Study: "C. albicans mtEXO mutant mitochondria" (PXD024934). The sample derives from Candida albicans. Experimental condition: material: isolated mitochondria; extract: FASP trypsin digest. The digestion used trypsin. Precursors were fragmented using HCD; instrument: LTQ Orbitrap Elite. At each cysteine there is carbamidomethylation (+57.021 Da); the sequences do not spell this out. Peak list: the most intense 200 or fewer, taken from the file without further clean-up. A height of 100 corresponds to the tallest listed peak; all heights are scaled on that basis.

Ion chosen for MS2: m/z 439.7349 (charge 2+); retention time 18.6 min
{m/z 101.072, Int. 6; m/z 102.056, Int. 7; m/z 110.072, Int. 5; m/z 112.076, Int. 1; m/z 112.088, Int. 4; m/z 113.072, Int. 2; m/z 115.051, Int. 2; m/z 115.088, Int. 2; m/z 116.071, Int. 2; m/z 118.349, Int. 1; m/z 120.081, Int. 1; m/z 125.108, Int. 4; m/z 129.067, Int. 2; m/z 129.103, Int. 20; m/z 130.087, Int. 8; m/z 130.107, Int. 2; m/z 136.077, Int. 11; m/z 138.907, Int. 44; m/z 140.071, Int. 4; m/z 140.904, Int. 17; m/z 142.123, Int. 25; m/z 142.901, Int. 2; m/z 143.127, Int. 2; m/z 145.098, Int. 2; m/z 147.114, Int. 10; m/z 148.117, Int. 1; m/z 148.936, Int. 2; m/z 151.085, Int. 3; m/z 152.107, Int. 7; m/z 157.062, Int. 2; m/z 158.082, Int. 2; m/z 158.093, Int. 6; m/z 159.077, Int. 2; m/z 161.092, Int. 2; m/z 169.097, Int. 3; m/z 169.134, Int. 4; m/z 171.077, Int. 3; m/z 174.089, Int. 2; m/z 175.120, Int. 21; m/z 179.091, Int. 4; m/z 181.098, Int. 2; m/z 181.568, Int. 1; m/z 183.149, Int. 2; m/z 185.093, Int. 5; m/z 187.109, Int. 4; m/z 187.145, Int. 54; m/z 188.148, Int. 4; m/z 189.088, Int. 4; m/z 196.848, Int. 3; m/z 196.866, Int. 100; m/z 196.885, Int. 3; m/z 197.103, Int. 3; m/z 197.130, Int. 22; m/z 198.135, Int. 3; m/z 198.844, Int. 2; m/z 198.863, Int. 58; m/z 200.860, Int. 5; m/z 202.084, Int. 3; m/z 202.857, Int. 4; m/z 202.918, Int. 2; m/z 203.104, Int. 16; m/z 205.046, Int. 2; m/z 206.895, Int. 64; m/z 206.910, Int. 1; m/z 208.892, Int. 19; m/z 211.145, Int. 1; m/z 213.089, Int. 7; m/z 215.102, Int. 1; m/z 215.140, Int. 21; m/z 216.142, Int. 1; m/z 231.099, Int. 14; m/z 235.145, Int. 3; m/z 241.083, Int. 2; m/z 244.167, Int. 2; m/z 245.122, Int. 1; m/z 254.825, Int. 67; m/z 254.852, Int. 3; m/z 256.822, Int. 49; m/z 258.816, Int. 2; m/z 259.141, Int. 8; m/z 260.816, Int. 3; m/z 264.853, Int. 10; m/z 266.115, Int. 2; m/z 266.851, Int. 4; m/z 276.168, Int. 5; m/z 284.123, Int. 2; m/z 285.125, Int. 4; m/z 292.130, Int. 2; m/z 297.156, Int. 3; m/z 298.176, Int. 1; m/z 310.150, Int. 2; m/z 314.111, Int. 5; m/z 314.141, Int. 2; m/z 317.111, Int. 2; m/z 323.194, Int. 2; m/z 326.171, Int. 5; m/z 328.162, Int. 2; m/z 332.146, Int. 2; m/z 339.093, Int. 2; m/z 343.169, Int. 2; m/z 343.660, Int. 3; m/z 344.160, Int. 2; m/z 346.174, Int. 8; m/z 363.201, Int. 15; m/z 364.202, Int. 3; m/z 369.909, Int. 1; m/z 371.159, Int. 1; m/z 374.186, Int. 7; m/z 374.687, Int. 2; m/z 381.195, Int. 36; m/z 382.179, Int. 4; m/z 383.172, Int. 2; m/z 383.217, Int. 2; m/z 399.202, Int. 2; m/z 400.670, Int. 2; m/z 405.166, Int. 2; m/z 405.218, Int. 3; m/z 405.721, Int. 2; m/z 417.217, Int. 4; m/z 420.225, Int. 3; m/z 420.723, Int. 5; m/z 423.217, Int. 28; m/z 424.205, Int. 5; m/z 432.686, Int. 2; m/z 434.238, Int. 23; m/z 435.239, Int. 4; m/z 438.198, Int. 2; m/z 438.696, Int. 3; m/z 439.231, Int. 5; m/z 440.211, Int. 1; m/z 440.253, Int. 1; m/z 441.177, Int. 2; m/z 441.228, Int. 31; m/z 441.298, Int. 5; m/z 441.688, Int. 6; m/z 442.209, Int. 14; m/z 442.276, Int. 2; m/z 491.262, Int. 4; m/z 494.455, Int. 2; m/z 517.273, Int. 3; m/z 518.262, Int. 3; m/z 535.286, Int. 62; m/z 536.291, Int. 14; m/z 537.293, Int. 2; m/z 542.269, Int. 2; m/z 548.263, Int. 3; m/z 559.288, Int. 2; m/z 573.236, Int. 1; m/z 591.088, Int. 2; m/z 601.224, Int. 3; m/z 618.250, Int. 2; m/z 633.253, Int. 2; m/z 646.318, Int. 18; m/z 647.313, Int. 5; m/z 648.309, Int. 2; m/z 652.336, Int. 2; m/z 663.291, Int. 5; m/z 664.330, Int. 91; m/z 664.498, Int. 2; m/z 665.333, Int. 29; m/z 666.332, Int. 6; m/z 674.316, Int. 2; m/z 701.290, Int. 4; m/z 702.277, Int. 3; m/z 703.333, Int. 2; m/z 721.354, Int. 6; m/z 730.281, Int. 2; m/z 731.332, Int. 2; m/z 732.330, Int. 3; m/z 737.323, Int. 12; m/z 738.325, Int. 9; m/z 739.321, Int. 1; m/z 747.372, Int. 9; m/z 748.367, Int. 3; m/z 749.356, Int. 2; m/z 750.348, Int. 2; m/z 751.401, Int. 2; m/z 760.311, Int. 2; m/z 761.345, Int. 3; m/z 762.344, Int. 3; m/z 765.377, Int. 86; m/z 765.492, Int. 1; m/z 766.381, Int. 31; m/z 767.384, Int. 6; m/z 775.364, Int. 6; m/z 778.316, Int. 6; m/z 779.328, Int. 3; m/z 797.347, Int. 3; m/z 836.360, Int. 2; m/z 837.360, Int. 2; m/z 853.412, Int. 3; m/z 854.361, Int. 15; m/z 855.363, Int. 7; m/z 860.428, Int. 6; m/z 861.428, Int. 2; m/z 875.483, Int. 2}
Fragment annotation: 175.120 (y1 +R), 276.168 (y2 +T), 363.201 (y3 +S), 434.238 (y4 +A), 535.286 (y5 +T), 664.330 (y6 +E), 765.377 (y7 +T), 215.140 (b2 +IT), 158.093 (y1-NH3), 259.141 (y2-NH3), 346.174 (y3-NH3), 517.273 (y5-H2O), 518.262 (y5-NH3), 646.318 (y6-H2O), 747.372 (y7-H2O), 374.186 (y7-H2O^2), 197.130 (b2-H2O), 326.171 (b3-H2O), 187.145 (a2), 332.146 (int. TET), 102.056 (Imm-E), 112.088 (Imm-R-NH3), 188.148 (a2+i), 198.135 (b2-H2O+i), 216.142 (b2+i), 364.202 (y3+i), 374.687 (y7-H2O^2+i), 435.239 (y4+i), 536.291 (y5+i), 537.293 (y5+2i), 665.333 (y6+i), 666.332 (y6+2i), 766.381 (y7+i), 767.384 (y7+2i)
Leading candidate: ITETASTR
How sure: confident, 99%
Other possibilities: none
Molecular formula: C35H63N11O15 | Theoretical neutral mass: 877.4505 Da | Matched intensity: 35% | Bonds covered: 7 of 7 | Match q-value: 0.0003 | Protein match: homoisocitrate dehydrogenase (LYS12, Q5A9D9) | Protein positions: 169-176 | Species: Candida albicans | Observed mass: 877.455 Da